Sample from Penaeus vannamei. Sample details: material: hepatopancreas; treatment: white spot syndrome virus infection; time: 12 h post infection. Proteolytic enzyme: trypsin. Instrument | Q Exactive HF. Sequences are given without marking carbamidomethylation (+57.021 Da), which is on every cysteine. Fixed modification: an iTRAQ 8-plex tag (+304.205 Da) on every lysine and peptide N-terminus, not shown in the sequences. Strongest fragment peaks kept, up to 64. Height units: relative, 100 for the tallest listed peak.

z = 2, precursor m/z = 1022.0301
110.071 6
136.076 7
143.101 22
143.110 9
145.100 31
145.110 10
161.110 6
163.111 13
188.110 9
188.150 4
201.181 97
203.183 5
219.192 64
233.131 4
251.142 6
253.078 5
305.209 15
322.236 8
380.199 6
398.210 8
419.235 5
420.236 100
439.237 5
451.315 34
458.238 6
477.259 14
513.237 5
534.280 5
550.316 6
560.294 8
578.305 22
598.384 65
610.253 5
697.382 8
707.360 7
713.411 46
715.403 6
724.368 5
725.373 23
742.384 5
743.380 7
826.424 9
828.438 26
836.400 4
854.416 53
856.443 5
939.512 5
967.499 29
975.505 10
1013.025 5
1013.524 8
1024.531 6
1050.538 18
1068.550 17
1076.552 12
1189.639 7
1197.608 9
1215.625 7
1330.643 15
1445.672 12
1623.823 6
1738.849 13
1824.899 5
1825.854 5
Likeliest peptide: DGTFELTFN[+0.9840]DFK
ID confidence: 99%
PTMs: deamidation on N9
Formula: C80[13C]14H139N19[15N]2O29
Backbone bonds with an ion: 11 of 11
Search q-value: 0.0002
Order not shown by the fragments: none
Peaks accounted for:
110.071 6 ?
136.076 7 ?
143.101 22 ?
143.110 9 ?
145.100 31 ?
145.110 10 ?
161.110 6 ?
163.111 13 ?
188.110 9 ?
188.150 4 ?
201.181 97 ?
203.183 5 ?
219.192 64 ?
233.131 4 ?
251.142 6 ?
253.078 5 ?
305.209 15 tag ion
322.236 8 ?
380.199 6 ?
398.210 8 ?
419.235 5 ?
420.236 100 b1
439.237 5 ?
451.315 34 y1
458.238 6 ?
477.259 14 b2
513.237 5 ?
534.280 5 ?
550.316 6 a3
560.294 8 b3-H2O
578.305 22 b3
598.384 65 y2
610.253 5 ?
697.382 8 a4
707.360 7 b4-H2O
713.411 46 y3
715.403 6 ?
724.368 5 y9-H2O 2+
725.373 23 b4
742.384 5 ?
743.380 7 ?
826.424 9 a5
828.438 26 y4
836.400 4 b5-H2O
854.416 53 b5
856.443 5 ?
939.512 5 a6
967.499 29 b6
975.505 10 y5
1013.025 5 precursor-H2O 2+
1013.524 8 precursor-NH3 2+
1024.531 6 ?
1050.538 18 b7-H2O
1068.550 17 b7
1076.552 12 y6
1189.639 7 y7
1197.608 9 b8-H2O
1215.625 7 b8
1330.643 15 b9
1445.672 12 b10
1623.823 6 y11
1738.849 13 ?
1824.899 5 ?
1825.854 5 ?